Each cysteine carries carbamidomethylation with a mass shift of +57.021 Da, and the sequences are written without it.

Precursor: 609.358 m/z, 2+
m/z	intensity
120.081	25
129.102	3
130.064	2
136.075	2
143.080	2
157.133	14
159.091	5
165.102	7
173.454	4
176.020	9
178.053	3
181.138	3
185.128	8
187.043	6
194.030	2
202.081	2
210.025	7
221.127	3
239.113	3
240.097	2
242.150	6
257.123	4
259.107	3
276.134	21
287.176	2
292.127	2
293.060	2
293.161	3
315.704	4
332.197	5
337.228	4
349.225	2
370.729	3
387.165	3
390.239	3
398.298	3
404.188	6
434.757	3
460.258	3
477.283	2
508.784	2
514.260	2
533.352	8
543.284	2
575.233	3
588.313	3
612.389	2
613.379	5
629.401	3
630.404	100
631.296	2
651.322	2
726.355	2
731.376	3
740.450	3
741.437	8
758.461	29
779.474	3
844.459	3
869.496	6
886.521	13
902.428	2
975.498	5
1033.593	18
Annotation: 630.404 [y6] | 758.461 [y7] | 120.081 [F immonium] | 276.134 [FQ internal] | 1033.593 [y9] | 157.133 [a2] | 886.521 [y8] | 741.437 [y7-17] | 185.128 [b2] | 533.352 [y5] | 869.496 [y8-17] | 332.197 [b3] | 613.379 [y6-17] | 257.123 [QQ internal] | 315.704 [y6(2+)] | 337.228 [y3] | 588.313 [b5] | 181.138 [y1] | 460.258 [b4] | 508.784 [y9-17(2+)]
Call: AIFQQPPVGVR(+6.02)
Est. probability: 99%
Theoretical neutral mass: 1216.7024 Da | Measured neutral mass: 1216.701 Da | Stretches of unproven order: A1-I2, P7-V8, G9-V10

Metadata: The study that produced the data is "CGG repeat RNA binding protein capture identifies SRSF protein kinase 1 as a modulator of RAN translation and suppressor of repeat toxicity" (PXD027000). Derived from Homo sapiens. Conditions of this sample: strain: HEK293T; material: cells; extract: FLAG pull-down of PP7-tagged RNA. Enzyme used for proteolysis: trypsin. Spectra were recorded on Orbitrap Fusion using HCD fragmentation.